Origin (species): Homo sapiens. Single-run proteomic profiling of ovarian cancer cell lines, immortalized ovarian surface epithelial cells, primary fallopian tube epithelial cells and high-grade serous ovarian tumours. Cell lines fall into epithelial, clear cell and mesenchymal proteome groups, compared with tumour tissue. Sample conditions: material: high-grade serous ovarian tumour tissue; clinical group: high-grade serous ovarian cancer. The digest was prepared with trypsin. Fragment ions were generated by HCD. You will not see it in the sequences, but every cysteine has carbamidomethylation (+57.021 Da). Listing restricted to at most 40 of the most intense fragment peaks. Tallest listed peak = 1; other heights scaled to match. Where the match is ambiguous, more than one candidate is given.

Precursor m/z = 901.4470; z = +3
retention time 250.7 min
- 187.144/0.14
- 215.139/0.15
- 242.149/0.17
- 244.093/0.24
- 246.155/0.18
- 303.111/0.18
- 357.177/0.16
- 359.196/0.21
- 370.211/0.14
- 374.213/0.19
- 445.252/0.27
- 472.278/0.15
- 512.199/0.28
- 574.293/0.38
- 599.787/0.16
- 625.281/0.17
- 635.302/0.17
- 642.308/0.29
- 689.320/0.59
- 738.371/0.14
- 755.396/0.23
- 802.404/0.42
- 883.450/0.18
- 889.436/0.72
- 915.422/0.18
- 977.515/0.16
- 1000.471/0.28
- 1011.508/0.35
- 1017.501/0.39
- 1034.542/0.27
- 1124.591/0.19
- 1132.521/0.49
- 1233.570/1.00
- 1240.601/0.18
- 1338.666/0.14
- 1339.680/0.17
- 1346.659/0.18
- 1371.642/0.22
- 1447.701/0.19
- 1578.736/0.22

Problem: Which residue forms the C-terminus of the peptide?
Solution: Residue: arginine (R).

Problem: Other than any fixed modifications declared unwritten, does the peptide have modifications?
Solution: No modification to report.

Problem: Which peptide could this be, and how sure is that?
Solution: QDIGDILQQIMTITDQSLDEAQAR, probability 0.99

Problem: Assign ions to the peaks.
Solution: 187.144 = int. TI-28, 215.139 = int. TI, 242.149 = int. LQ, 244.093 = b2, 246.155 = y2, 357.177 = b3, 374.213 = y3, 445.252 = y4, 512.199 = b5-17, 574.293 = y5, 625.281 = b6-17, 642.308 = b6, 689.320 = y6, 738.371 = b7-17, 755.396 = b7, 802.404 = y7, 883.450 = b8, 889.436 = y8, 1000.471 = y9-17, 1011.508 = b9, 1017.501 = y9, 1124.591 = b10, 1132.521 = y10, 1233.570 = y11, 1338.666 = b12-18, 1339.680 = b12-18 isotope, 1346.659 = y12, 1447.701 = y13, 1578.736 = y14

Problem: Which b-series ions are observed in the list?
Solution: b2, b3, b6, b7, b8, b9 and b10.

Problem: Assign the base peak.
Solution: The m/z 1233.570 peak is y11, meaning the last 11 residues (TDQSLDEAQAR), charge 1+.

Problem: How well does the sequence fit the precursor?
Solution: Error -1.4 ppm vs. calculated m/z 901.4482.